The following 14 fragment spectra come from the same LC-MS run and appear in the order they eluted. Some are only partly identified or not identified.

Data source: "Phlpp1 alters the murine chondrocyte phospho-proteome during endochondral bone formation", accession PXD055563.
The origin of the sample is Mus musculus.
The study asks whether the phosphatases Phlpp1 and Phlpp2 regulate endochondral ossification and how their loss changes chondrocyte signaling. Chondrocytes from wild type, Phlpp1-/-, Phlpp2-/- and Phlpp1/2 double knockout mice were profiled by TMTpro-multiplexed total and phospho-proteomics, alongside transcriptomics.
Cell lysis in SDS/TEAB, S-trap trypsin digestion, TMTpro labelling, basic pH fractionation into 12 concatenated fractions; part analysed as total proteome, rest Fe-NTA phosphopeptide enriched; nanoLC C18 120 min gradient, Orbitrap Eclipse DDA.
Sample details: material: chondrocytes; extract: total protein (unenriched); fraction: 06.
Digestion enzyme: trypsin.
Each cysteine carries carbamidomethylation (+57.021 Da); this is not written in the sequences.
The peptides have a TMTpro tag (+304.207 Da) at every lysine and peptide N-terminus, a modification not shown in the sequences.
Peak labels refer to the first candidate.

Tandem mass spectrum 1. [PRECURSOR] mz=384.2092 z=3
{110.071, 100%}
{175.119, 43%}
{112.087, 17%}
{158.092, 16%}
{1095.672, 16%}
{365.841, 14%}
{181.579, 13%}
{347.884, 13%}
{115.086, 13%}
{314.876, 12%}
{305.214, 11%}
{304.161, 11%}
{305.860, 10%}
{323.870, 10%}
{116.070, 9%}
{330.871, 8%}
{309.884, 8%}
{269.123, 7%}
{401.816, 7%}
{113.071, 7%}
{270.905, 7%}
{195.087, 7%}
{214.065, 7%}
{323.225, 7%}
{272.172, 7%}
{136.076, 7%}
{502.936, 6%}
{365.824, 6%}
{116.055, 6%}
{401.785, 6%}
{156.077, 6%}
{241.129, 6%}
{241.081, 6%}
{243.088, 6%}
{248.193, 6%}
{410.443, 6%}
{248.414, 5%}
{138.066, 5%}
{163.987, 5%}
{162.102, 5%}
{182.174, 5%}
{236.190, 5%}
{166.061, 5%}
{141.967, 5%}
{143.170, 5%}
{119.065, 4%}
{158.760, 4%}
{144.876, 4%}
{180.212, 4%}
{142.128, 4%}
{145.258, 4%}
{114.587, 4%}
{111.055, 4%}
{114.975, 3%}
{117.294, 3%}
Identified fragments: none
Leading candidate: none found

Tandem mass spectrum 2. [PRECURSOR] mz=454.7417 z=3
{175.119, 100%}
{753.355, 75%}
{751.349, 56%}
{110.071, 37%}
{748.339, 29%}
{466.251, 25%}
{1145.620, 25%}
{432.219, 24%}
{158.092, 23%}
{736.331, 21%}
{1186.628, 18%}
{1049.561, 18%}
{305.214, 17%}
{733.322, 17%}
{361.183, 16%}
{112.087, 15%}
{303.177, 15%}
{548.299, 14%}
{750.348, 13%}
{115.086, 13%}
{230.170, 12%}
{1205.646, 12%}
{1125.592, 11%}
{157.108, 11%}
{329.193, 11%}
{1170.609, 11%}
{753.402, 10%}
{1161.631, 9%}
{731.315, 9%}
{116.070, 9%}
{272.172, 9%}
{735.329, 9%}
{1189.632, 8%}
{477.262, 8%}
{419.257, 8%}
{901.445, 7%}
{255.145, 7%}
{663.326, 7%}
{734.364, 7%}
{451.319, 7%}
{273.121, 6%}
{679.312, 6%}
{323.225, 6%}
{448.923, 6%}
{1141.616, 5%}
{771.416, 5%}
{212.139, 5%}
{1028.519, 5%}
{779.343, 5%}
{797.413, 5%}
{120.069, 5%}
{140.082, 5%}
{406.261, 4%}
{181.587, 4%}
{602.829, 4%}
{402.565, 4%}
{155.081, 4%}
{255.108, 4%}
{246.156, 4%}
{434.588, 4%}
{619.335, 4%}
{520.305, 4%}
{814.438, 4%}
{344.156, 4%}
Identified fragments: none
Leading candidate: none found

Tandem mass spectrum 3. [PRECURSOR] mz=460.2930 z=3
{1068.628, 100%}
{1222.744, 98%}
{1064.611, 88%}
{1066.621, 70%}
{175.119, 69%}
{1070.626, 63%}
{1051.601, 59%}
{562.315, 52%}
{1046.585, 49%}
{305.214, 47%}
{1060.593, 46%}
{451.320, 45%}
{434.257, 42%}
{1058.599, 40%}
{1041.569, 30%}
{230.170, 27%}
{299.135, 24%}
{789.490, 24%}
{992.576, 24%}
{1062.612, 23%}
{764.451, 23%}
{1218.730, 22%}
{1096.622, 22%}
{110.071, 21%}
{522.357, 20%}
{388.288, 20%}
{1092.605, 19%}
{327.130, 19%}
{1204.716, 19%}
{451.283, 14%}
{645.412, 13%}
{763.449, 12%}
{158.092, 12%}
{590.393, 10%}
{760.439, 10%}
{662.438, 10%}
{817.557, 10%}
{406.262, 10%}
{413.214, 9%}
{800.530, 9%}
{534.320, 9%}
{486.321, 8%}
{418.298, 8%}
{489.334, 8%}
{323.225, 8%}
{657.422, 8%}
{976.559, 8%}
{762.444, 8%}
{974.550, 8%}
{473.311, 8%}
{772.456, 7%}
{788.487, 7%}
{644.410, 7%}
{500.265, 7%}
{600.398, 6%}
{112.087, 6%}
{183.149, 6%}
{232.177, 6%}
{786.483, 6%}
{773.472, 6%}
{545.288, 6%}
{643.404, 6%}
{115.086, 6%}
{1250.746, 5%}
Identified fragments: 175.119 [y1], 817.557 [y4], 473.311 [y6 2+], 434.257 [b1], 562.315 [b3], 772.456 [b5], 158.092 [y1-NH3], 590.393 [y2-NH3], 800.530 [y4-NH3], 406.262 [a1], 534.320 [a3], 112.087 [immonium R-NH3], 305.214 [whole tag]
Leading candidate: EGAIPKR
Estimated probability: 0.45
Alternatives: another sequence or form [0.55]

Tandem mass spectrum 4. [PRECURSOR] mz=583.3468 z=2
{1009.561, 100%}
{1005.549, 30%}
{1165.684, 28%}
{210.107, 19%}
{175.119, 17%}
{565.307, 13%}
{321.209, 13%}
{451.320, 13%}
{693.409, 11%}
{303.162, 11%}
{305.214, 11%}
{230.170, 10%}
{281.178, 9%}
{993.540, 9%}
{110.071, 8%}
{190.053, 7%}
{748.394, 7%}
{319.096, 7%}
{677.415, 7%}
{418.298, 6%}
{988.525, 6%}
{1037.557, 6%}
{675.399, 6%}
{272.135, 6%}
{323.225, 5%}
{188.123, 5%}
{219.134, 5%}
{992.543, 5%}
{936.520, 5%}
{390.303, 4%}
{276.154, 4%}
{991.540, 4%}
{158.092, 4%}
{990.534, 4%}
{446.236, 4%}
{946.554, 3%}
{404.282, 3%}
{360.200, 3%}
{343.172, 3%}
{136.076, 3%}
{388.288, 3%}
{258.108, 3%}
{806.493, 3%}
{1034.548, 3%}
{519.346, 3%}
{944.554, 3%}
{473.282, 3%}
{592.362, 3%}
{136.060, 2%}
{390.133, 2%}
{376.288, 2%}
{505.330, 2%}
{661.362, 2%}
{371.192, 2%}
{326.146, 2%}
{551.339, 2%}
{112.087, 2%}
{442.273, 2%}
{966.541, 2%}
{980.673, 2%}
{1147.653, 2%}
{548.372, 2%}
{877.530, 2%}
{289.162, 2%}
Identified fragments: 175.119 [y1], 473.282 [y4], 661.362 [y6], 748.394 [y7], 418.298 [b1], 505.330 [b2], 693.409 [b4], 158.092 [y1-NH3], 675.399 [b4-H2O], 390.303 [a1], 1165.684 [precursor], 112.087 [immonium R-NH3], 305.214 [whole tag]
Leading candidate: ISTSGQIR
Estimated probability: 0.45
Alternatives: another sequence or form [0.55]

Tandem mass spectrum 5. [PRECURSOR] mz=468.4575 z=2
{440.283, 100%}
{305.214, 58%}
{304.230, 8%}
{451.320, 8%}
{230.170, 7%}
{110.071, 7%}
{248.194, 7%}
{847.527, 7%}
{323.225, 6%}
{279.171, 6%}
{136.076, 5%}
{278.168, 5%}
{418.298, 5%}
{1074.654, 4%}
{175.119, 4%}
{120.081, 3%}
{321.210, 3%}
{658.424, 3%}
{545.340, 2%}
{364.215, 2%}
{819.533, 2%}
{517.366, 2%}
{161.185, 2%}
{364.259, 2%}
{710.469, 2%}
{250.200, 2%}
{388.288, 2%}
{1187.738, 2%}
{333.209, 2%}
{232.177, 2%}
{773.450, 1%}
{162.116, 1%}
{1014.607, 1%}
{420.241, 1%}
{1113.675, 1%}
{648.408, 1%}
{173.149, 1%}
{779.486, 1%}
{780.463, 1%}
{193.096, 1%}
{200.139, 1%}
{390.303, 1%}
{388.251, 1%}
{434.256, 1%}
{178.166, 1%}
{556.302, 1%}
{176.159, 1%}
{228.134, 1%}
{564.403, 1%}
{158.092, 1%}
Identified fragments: none
Leading candidate: not identified

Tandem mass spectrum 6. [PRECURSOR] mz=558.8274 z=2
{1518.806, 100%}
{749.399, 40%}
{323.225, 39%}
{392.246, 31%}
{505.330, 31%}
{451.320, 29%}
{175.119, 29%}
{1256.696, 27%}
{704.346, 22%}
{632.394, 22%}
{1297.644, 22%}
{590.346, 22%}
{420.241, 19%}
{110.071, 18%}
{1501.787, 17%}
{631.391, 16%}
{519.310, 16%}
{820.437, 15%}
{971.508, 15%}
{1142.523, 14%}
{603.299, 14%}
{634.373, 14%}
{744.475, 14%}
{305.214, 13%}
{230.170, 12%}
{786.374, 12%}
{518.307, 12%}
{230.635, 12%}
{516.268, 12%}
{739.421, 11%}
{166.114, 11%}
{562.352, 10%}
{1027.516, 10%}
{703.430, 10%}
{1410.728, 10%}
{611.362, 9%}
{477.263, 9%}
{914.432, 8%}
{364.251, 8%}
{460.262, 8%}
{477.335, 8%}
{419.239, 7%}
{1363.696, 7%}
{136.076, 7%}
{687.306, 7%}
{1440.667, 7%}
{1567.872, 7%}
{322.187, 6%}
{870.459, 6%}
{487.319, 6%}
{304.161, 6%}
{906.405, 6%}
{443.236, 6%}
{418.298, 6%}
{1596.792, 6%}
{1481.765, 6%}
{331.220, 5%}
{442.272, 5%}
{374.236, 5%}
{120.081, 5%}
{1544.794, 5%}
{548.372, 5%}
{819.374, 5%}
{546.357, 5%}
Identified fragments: none
Leading candidate: none found

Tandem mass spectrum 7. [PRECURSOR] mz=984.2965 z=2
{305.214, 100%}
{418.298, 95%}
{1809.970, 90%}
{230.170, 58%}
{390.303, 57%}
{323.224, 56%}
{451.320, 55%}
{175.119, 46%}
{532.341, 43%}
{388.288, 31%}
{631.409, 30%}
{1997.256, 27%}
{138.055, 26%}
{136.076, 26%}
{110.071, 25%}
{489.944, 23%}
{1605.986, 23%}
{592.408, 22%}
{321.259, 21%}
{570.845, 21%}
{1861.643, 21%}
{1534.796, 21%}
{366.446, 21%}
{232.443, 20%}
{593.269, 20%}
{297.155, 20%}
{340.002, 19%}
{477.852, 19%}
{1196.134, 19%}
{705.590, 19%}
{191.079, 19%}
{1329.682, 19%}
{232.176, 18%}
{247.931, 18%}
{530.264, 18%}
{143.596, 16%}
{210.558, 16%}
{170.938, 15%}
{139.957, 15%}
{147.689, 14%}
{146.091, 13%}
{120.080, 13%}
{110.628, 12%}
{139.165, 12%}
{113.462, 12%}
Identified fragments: none
Leading candidate: no reliable match

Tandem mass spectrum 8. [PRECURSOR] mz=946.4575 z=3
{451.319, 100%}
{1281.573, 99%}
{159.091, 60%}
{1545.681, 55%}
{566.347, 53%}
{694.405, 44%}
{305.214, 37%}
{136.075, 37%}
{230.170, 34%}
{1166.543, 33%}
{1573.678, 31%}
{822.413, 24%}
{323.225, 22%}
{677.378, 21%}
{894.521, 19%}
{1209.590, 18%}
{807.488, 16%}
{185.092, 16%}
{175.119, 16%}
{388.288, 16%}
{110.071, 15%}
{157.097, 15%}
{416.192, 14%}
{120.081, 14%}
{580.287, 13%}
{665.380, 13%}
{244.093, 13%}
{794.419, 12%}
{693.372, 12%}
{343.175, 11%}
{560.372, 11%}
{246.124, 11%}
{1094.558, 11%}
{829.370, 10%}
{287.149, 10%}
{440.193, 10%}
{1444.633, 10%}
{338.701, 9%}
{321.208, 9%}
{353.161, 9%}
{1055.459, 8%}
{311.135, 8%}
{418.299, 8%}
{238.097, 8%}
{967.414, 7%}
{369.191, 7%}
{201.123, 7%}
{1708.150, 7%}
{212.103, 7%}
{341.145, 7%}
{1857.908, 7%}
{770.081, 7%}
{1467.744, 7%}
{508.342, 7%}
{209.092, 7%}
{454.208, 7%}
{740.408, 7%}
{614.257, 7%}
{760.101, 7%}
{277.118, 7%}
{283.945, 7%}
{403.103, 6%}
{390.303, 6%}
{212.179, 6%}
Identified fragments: none
Leading candidate: unidentified

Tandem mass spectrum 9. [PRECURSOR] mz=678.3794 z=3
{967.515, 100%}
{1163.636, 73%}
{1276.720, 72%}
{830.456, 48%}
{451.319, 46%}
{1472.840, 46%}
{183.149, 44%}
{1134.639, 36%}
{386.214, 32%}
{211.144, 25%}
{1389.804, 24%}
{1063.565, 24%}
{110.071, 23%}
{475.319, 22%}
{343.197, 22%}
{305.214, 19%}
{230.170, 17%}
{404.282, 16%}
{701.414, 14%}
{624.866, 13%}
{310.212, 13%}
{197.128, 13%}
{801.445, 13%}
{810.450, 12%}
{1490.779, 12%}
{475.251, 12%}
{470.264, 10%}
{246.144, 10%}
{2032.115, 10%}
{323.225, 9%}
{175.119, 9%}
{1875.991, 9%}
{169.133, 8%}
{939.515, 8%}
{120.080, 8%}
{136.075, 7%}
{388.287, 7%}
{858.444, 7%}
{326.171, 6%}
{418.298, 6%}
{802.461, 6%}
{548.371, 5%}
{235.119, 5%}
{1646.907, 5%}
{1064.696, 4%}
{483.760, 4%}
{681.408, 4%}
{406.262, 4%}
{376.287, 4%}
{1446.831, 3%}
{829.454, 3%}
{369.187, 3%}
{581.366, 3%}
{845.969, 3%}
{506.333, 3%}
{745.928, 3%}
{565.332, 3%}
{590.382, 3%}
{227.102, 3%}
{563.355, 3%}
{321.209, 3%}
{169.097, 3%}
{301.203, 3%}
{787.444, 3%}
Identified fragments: none
Leading candidate: unassigned

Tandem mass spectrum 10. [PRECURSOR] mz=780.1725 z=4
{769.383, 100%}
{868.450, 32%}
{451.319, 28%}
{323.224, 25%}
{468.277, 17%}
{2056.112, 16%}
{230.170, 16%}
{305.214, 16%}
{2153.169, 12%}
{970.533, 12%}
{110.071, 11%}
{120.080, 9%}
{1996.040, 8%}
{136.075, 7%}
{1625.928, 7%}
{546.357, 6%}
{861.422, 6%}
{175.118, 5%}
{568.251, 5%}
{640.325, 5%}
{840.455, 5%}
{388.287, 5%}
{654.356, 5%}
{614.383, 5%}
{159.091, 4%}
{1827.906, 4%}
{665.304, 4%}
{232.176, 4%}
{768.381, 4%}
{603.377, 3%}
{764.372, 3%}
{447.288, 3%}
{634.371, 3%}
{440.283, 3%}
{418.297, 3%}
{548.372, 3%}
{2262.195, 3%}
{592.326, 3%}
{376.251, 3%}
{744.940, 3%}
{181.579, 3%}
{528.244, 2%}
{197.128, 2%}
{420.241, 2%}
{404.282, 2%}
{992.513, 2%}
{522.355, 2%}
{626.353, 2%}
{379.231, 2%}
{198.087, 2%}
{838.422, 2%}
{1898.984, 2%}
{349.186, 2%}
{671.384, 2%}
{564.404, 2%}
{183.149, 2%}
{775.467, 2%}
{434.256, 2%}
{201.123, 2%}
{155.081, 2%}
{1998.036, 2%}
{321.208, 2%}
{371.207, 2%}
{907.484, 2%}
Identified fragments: none
Leading candidate: no peptide assigned

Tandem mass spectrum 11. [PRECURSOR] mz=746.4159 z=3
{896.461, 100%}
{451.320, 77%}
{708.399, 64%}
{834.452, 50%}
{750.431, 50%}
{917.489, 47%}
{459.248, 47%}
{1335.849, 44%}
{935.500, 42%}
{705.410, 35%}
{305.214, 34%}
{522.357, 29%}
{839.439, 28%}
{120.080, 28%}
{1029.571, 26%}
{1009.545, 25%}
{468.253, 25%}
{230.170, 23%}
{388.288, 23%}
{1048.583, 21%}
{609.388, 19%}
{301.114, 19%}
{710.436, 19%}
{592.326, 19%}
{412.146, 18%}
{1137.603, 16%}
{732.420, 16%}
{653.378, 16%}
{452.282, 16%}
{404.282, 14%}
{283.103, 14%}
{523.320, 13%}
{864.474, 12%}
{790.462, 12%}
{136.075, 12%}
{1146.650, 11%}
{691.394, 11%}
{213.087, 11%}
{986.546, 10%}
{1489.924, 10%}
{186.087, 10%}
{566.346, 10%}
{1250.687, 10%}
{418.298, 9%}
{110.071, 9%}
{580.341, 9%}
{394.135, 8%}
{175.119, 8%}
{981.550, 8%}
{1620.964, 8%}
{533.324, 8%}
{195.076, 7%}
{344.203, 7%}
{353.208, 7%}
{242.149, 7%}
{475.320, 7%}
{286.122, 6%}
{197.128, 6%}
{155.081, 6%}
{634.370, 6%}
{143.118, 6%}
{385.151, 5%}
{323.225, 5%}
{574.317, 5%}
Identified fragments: none
Leading candidate: unassigned
Part of the spectrum fits: FAGQMGIQLFETSAK (3+), giving 451.320 [y1], 522.357 [y2], 523.320 [b2], 580.341 [b3], 609.388 [y3], 708.399 [b4], 710.436 [y4], 839.439 [b5], 896.461 [b6], 986.546 [y6], 1009.545 [b7], 1137.603 [b8], 1250.687 [b9]

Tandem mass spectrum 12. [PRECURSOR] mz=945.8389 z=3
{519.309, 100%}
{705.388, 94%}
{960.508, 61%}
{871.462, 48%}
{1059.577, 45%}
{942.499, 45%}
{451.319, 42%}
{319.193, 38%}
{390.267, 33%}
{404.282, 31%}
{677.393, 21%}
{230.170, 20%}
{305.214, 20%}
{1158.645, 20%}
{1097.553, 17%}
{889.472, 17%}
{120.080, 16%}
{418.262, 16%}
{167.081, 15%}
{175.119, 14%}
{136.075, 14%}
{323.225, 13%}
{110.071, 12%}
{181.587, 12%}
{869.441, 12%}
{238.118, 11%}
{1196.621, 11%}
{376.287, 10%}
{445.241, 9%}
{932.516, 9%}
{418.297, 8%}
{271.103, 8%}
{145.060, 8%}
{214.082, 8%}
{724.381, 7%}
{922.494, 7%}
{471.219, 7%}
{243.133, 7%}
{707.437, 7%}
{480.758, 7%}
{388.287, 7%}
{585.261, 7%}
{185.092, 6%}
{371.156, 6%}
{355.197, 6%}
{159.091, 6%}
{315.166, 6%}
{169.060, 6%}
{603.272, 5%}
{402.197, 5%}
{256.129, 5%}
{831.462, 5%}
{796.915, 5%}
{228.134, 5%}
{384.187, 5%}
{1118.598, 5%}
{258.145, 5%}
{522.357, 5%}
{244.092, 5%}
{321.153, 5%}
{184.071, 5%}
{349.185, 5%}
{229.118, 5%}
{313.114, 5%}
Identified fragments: none
Leading candidate: unknown

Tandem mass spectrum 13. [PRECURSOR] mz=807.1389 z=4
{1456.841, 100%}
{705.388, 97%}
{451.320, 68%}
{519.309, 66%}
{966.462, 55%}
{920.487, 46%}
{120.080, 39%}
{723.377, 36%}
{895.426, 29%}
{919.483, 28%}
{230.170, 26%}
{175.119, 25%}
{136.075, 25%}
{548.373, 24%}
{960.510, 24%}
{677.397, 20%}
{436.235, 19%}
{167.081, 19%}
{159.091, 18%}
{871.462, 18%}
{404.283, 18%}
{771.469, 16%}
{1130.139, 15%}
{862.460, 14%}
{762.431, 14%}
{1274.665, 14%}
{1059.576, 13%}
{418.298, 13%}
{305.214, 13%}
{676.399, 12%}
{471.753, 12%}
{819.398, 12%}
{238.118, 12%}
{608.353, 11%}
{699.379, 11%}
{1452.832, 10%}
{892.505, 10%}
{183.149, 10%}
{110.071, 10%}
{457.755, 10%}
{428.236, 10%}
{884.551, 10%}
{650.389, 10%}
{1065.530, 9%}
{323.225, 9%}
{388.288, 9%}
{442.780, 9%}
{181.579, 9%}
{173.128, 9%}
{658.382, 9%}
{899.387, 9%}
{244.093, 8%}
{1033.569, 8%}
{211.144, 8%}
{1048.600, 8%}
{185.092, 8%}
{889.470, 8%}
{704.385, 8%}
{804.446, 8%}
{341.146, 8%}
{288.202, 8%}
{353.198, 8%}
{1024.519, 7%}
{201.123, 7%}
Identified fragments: none
Leading candidate: none found

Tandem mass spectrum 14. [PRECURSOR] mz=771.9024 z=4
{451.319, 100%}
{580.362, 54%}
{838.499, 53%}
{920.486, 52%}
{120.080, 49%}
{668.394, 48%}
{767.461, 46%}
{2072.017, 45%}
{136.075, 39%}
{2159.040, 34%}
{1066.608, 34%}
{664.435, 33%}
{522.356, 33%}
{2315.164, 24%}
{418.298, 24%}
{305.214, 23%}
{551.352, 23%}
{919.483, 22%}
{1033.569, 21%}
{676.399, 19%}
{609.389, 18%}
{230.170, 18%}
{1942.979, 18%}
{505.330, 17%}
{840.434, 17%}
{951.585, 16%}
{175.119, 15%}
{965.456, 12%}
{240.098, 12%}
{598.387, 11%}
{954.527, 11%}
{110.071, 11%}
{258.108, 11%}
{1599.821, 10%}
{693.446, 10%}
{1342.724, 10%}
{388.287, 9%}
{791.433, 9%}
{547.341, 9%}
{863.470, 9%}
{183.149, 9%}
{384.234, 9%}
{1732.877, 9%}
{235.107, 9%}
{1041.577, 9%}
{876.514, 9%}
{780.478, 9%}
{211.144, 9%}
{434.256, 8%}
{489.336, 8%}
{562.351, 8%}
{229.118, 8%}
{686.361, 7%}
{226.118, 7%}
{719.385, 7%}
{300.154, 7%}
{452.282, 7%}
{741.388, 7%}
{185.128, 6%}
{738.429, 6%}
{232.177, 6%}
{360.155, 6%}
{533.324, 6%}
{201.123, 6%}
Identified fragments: 451.319 [y1], 522.356 [y2], 609.389 [y3], 738.429 [y4], 452.282 [b1], 551.352 [b2], 664.435 [b3], 876.514 [b5], 505.330 [y2-NH3], 360.155 [internal-PDF], 110.071 [immonium H], 120.080 [immonium F], 136.075 [immonium Y], 305.214 [whole tag]
Leading candidate: FVIPDFMSFTSHIDELYESAK
Estimated probability: 0.90
Alternatives: -
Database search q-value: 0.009